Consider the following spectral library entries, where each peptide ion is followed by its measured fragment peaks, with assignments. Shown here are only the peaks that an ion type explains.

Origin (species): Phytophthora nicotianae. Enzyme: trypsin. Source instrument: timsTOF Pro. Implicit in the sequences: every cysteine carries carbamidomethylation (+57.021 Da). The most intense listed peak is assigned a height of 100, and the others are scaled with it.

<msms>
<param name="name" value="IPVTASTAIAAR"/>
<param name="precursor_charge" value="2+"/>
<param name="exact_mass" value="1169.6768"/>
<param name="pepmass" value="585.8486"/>
<masses>317.192 413.253 482.295 501.314 602.361 652.368 689.392 760.428 843.482 854.502 861.483 960.552 1039.593 1057.603</masses>
<heights>3 5 3 4 8 5 23 20 6 4 82 33 7 100</heights>
<assignment>"y_3" "y_4-NH3" "b_5" "y_5" "y_6" "b_7-H2O" "y_7" "y_8" "y_9-H2O" "b_9" "y_9" "y_10" "y_11-H2O" "y_11"</assignment>
</msms>
Confidence: high

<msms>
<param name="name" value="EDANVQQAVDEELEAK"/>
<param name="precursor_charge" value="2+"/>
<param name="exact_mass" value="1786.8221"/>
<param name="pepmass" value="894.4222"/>
<masses>347.193 412.150 430.162 460.271 501.232 511.217 512.203 529.229 589.320 639.278 640.270 657.290 718.367 736.863 767.324 785.343 833.392 856.381 885.402 932.461 955.440 1003.496 1131.559 1242.588 1259.620 1358.668 1525.731 1543.770 1787.832</masses>
<heights>2 1 2 2 2 6 2 12 1 2 3 5 2 2 2 5 15 4 3 8 3 10 10 3 19 2 1 7 100</heights>
<assignment>"y_3" "b_4-H2O" "b_4" "y_4" "a_5" "b_5-H2O" "b_5-NH3" "b_5" "y_5" "b_6-H2O" "b_6-NH3" "b_6" "y_6" "y_13++" "b_7-H2O" "b_7" "y_7" "b_8" "parent-H2O++" "y_8" "b_9" "y_9" "y_10" "y_11-NH3" "y_11" "y_12" "y_14-H2O" "y_14" "parent"</assignment>
</msms>
Confidence: high

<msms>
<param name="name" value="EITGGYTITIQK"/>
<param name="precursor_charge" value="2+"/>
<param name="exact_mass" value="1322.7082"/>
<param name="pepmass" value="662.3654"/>
<masses>326.172 440.216 489.305 602.389 603.278 621.291 703.438 704.329 817.406 866.503 923.526 980.545 1081.593</masses>
<heights>6 5 16 19 5 4 40 6 5 23 22 55 100</heights>
<assignment>"b_3-H2O" "b_5-H2O" "y_4" "y_5" "b_6-H2O" "b_6" "y_6" "b_7-H2O" "b_8-H2O" "y_7" "y_8" "y_9" "y_10"</assignment>
</msms>
Confidence: high